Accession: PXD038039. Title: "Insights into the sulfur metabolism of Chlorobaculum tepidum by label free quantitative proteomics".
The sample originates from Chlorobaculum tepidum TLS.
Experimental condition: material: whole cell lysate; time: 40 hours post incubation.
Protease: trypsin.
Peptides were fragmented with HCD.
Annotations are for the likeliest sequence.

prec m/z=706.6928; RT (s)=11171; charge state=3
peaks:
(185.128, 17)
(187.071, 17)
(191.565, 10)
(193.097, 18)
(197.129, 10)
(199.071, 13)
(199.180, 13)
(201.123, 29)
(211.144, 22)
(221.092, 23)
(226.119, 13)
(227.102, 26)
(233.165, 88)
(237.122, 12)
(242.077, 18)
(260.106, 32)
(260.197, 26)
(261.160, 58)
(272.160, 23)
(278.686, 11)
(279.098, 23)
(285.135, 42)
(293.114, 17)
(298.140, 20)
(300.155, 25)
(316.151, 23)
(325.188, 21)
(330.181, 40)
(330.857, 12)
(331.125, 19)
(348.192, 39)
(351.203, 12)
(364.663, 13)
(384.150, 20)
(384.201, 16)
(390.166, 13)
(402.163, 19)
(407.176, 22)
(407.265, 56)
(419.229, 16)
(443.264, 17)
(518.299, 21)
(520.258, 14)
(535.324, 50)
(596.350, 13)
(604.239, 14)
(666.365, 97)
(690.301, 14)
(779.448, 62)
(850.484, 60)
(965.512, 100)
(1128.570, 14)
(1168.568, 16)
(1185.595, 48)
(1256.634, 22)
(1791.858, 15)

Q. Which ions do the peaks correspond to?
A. 260.197 y2+, 407.265 y3+, 535.324 y4+, 666.365 y5+, 779.448 y6+, 850.484 y7+, 965.512 y8+, 1128.570 y9+, 1185.595 y10+, 1256.634 y11+, 261.160 b2+, 348.192 b3+, 518.299 y4-NH3+, 1168.568 y10-NH3+, 330.181 b3-H2O+, 443.264 b4-H2O+, 233.165 a2+, 185.128 internal LA, 187.071 internal DA, 193.097 internal GY-CO, 201.123 internal SL, 221.092 internal GY, 260.106 internal MQ, 272.160 internal SLA, 279.098 internal YD, 300.155 internal DAL, 331.125 internal AGSD, 407.176 internal MQF, 419.229 internal FSLA, 520.258 internal LMQF

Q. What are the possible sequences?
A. LFSLAAGSDAGYDALMQFLK (firm)

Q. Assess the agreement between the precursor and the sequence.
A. From the calculated m/z, 706.6907, an error of +2.9 ppm follows.